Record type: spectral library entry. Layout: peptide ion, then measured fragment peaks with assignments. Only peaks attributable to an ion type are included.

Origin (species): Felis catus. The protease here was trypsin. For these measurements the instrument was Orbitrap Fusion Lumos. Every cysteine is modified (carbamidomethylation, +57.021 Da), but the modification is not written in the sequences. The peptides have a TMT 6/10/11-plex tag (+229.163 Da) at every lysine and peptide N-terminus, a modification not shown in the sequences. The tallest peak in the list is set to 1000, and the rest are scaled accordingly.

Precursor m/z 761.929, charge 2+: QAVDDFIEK
#1 120.081 [64] [Imm-F]
#2 230.169 [1000] [tag ion]
#3 330.233 [215] [a1]
#4 358.228 [428] [b1]
#5 376.275 [485] [y1]
#6 401.270 [71] [a2]
#7 429.265 [353] [b2]
#8 505.318 [251] [y2]
#9 528.335 [180] [b3]
#10 618.399 [176] [y3]
#11 643.360 [347] [b4]
#12 752.921 [310] [precursor-H2O²⁺]
#13 753.413 [196] [precursor-NH3²⁺]
#14 758.387 [589] [b5]
#15 765.470 [418] [y4]
#16 877.463 [87] [a6]
#17 880.496 [334] [y5]
#18 905.457 [232] [b6]
#19 995.523 [244] [y6]
#20 1018.536 [206] [b7]
#21 1094.591 [170] [y7]
#22 1147.590 [86] [b8]
#23 1165.623 [441] [y8]
Assignment confidence: 99%

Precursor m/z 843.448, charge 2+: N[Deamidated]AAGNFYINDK
#1 136.075 [58] [Imm-Y]
#2 230.170 [658] [tag ion]
#3 345.197 [1000] [b1]
#4 376.276 [490] [y1]
#5 416.233 [96] [b2]
#6 491.304 [79] [y2]
#7 605.343 [202] [y3]
#8 658.334 [112] [b5]
#9 718.428 [138] [y4]
#10 805.404 [144] [b6]
#11 834.445 [68] [precursor-H2O²⁺]
#12 834.933 [78] [precursor-NH3²⁺]
#13 881.489 [111] [y5]
#14 968.466 [132] [b7]
#15 1081.546 [125] [b8]
#16 1199.622 [84] [y8]
#17 1270.665 [96] [y9]
#18 1310.619 [146] [b10]
#19 1324.667 [70] [y10-NH3]
#20 1341.696 [333] [y10]
Assignment confidence: 99%

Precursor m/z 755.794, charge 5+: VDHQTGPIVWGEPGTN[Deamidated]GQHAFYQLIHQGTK
#1 101.071 [158] [Imm-Q]
#2 110.071 [455] [Imm-H]
#3 120.080 [75] [Imm-F]
#4 136.075 [72] [Imm-Y]
#5 155.081 [152] [internal-GP]
#6 159.091 [298] [Imm-W]
#7 183.149 [302] [internal-PI-CO]
#8 211.144 [125] [internal-PI]
#9 230.170 [171] [tag ion]
#10 244.107 [88] [internal-WG]
#11 256.129 [118] [internal-TGP]
#12 266.124 [125] [internal-HQ]
#13 268.165 [69] [internal-GPI]
#14 286.154 [65] [internal-VW]
#15 329.239 [70] [b1]
#16 355.195 [225] [b4²⁺]
#17 371.156 [132] [internal-PGTN[Deamidated]]
#18 373.150 [94] [internal-WGE]
#19 376.275 [227] [y1]
#20 396.713 [187] [b5-H2O²⁺]
#21 400.234 [487] [y5²⁺]
#22 405.719 [184] [b5²⁺]
#23 425.224 [369] [b6-H2O²⁺]
#24 434.229 [519] [b6²⁺]
#25 444.265 [484] [b2]
#26 473.750 [66] [b7-H2O²⁺]
#27 474.246 [76] [b7-NH3²⁺]
#28 477.322 [110] [y2]
#29 482.756 [629] [b7²⁺]
#30 530.293 [140] [b8-H2O²⁺]
#31 534.344 [917] [y3]
#32 539.297 [605] [b8²⁺]
#33 553.329 [106] [a3]
#34 581.324 [509] [b3]
#35 588.832 [272] [b9²⁺]
#36 645.377 [142] [y4-NH3]
#37 658.015 [59] [y15³⁺]
#38 658.348 [122] [y15³⁺ 13C]
#39 662.403 [735] [y4]
#40 681.386 [76] [a4]
#41 691.699 [59] [y16³⁺]
#42 709.382 [373] [b4]
#43 732.413 [62] [y10²⁺]
#44 732.915 [87] [y10²⁺ 13C]
#45 743.052 [394] [y18³⁺]
#46 743.387 [1000] [y18³⁺ 13C]
#47 759.421 [59] [y11-NH3²⁺]
#48 767.932 [165] [y11²⁺]
#49 768.431 [197] [y11²⁺ 13C]
#50 782.437 [71] [y5-NH3]
#51 792.415 [78] [b5-H2O]
#52 799.457 [734] [y5]
#53 810.430 [253] [b5]
#54 836.456 [110] [y12²⁺]
#55 836.962 [213] [y12²⁺ 13C]
#56 867.448 [359] [b6]
#57 912.547 [112] [y6]
#58 929.001 [179] [y14²⁺]
#59 986.512 [130] [y15²⁺]
#60 987.015 [175] [y15²⁺ 13C]
#61 1077.582 [142] [b8]
#62 1105.074 [71] [y18-H2O²⁺]
#63 1114.074 [240] [y18²⁺]
#64 1114.576 [389] [y18²⁺ 13C]
#65 1176.655 [133] [b9]
#66 1463.820 [72] [y10]
Assignment confidence: 98%